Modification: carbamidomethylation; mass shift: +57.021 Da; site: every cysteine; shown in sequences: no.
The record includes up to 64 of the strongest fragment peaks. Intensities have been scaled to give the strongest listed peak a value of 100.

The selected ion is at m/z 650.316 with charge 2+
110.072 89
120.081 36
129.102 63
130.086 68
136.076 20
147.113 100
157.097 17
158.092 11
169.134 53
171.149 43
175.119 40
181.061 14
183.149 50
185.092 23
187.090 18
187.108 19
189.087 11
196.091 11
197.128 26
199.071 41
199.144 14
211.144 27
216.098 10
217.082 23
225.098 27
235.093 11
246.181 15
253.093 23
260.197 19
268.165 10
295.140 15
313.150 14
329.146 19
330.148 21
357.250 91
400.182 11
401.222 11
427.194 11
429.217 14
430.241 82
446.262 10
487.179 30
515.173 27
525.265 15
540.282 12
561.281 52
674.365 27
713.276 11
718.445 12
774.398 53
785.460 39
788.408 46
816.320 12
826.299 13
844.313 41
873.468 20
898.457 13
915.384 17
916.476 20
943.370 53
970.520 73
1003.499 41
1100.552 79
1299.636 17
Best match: MMDHPTMVPIK
Certainty: 0.99
Lower-ranked matches: none found
Intensity explained: 33%
Cleavages seen: 6 of 10
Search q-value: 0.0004
Stretches of unproven order: M1-H4, P5-T6
Peak labels: {"110.072": "immonium H", "129.102": "y(1)-H2O", "130.086": "y(1)-NH3", "147.113": "y(1)", "235.093": "a(2)", "260.197": "y(2)", "330.148": "int. PTM", "357.250": "y(3)", "429.217": "int. PTMV", "487.179": "a(4)", "515.173": "b(4)", "713.276": "b(6)", "785.460": "y(7)", "816.320": "a(7)", "826.299": "b(7)-H2O", "844.313": "b(7)"}

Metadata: Organisms in this study: Spodoptera frugiperda and Trichoplusia ni. Experimental condition: strain: Sf21; material: cells; extract: tryptic peptides, high pH reversed-phase prefractionated; method: MaxQuant Andromeda peak list, HCD FTMS. Protease for the digest: trypsin. These are deconvoluted peaks, so an ion of higher charge, the precursor included, can appear at its 1+ m/z.